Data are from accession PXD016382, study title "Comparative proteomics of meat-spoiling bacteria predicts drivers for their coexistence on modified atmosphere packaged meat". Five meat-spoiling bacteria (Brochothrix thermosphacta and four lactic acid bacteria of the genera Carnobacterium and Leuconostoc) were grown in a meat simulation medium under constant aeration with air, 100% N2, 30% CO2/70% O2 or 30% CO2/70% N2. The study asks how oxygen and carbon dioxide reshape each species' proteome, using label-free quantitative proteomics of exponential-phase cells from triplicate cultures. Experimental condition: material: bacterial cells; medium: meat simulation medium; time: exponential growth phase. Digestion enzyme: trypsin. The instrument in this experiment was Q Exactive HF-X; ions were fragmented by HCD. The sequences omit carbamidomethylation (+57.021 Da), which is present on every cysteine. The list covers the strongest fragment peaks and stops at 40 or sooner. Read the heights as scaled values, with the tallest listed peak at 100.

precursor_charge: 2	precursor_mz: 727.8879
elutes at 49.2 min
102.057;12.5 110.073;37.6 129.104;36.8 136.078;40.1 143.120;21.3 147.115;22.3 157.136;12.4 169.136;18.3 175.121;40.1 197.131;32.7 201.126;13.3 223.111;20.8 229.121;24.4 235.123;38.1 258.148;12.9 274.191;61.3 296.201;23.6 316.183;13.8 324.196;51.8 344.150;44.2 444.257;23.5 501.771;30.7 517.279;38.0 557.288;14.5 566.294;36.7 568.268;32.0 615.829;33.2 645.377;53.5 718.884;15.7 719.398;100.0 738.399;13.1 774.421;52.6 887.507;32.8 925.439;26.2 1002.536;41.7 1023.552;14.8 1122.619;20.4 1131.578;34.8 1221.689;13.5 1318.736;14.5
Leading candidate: (pyro)-QIVEDLEKNEVR (secure)
Mods: cyclisation to pyroglutamate on the N-terminus | Calculated mass: 1453.7413 Da | Explained intensity: 62% | Source protein: Polyribonucleotide nucleotidyltransferase (pnp, A0A7Z8CYB3) | Protein positions: 299-310 | Species: Carnobacterium divergens | Measured neutral mass: 1453.761 Da | Residues the ladder does not order: Q1-I2, N9-E10
Peaks accounted for: 102.06 imm. E, 175.12 y1, 197.13 a2, 201.13 internal VE-CO, 229.12 internal VE, 258.15 internal EK, 274.19 y2, 296.20 a3, 324.20 b3, 344.15 internal VED, 444.26 y7 2+, 501.77 y8 2+, 517.28 y4, 557.29 y9-H2O 2+, 566.29 y9 2+, 568.27 b5, 615.83 y10 2+, 645.38 y5, 718.88 parent-H2O 2+, 774.42 y6, 887.51 y7, 1002.54 y8, 1131.58 y9